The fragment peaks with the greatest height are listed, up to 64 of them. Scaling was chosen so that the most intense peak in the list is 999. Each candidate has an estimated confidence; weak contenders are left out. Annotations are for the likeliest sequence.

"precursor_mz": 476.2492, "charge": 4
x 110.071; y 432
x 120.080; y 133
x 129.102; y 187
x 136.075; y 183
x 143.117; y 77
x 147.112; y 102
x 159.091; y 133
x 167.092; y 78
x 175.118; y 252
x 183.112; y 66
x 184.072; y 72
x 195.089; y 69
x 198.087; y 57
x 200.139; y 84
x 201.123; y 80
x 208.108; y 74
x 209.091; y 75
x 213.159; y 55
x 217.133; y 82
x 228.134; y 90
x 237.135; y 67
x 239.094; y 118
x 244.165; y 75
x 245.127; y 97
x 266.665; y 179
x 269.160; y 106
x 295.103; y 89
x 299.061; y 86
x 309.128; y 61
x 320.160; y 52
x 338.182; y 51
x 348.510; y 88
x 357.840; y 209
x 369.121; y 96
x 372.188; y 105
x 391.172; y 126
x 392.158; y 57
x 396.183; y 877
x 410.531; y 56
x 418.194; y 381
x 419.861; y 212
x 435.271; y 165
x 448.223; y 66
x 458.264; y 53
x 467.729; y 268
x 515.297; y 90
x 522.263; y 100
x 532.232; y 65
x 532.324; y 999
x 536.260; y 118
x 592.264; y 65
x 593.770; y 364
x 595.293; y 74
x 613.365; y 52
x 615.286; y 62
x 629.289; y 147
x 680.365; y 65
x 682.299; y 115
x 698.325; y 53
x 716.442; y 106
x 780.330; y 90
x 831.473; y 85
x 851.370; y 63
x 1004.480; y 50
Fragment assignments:
175.118: y1 +R
435.271: y3 +FL
532.324: y4 +P
266.665: y4++
716.442: y6 +AI
831.473: y7 +D
195.089: b2 +HG
418.194: b8++
467.729: b9++ +V
536.260: b10++ +H
357.840: b10+++
593.770: b11++ +D
396.183: b11+++
629.289: b12++ +A
419.861: b12+++
515.297: y4-NH3
167.092: a2
217.133: int(PF-CO)
237.135: int(VH)
245.127: int(PF)
110.071: immonium H
120.080: immonium F
Match: HGSGQRPDVHDAIPFLR (very high, 99%)
Formula: C83H128N28O24
Calculated mass: 1900.9656 Da
Precursor error: +1.1 ppm
Matched intensity: 61%
Backbone bonds with an ion: 9 of 16
Order taken from the database: H1-G2, S3-D8, F15-L16

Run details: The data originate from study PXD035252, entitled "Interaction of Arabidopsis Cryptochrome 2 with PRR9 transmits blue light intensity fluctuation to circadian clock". Sample organism: Arabidopsis thaliana. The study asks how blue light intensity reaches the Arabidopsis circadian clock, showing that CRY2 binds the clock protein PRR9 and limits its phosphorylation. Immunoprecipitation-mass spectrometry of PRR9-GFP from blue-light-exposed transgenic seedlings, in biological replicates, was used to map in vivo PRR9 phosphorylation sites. Experimental condition: genotype: PRR9:PRR9-GFP transgenic; material: seedlings; treatment: blue light 40 µmol m-2 s-1; time: 5 h blue light from ZT0 (ZT5); medium: MS medium with 3% sucrose; extract: GFP-Trap immunoprecipitation of PRR9-GFP, on-bead trypsin digest. Digest: trypsin. The mass spectrometer used was Orbitrap Fusion Lumos, with HCD as the fragmentation method.